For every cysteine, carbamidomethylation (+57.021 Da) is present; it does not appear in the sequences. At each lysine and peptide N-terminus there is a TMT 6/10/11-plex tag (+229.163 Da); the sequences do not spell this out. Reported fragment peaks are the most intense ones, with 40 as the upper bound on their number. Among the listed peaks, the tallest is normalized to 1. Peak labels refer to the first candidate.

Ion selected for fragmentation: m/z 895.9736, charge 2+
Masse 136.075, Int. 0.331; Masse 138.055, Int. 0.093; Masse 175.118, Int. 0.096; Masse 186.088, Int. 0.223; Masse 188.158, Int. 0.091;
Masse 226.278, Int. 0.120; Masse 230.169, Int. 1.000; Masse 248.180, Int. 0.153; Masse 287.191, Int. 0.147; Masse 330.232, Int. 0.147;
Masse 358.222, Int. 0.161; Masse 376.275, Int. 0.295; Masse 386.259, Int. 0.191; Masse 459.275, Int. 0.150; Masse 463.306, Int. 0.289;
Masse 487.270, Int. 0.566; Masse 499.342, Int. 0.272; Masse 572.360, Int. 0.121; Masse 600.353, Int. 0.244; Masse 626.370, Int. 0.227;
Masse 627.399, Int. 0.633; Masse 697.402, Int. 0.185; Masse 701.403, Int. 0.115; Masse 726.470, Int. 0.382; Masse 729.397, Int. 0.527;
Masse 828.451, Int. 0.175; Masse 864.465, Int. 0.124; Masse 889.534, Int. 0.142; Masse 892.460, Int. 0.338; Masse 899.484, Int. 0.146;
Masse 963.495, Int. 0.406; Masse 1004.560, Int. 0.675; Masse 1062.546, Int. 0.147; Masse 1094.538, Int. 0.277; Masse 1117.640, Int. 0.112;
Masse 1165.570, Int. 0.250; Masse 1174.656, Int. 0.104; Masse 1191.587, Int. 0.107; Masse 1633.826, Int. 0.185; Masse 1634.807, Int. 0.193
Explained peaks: y1 at 376.275 | y2 at 463.306 | y3 at 626.370 | y4 at 697.402 | y5 at 828.451 | y6 at 899.484 | y7 at 1062.546 | y8 at 1191.587 | b1 at 287.191 | b3 at 487.270 | b4 at 600.353 | b5 at 729.397 | b6 at 892.460 | b7 at 963.495 | b8 at 1094.538 | b9 at 1165.570 | a2 at 330.232 | a3 at 459.275 | a4 at 572.360 | a5 at 701.403 | a6 at 864.465 | imm. Y at 136.075 | tag ion at 230.169
Interpretation: GAEIEYAMAYSK
P(correct): 99%
Modified residues: only the fixed ones
Molecular formula: C75[13C]8H129N15[15N]2O24S
Matched intensity: 62%
Backbone bonds with an ion: 10 of 11
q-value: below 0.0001
Observed mass: 1789.933 Da
Order taken from the database: A2-E3

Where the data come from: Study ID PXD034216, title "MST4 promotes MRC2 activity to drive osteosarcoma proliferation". Sample species: Homo sapiens. Sample conditions: strain: SaOS-2; material: osteosarcoma cells; tmt mix: MST4 overexpression and empty vector control, three replicates each. The proteins were cleaved with trypsin. How were the spectra acquired? On Orbitrap Fusion, using HCD.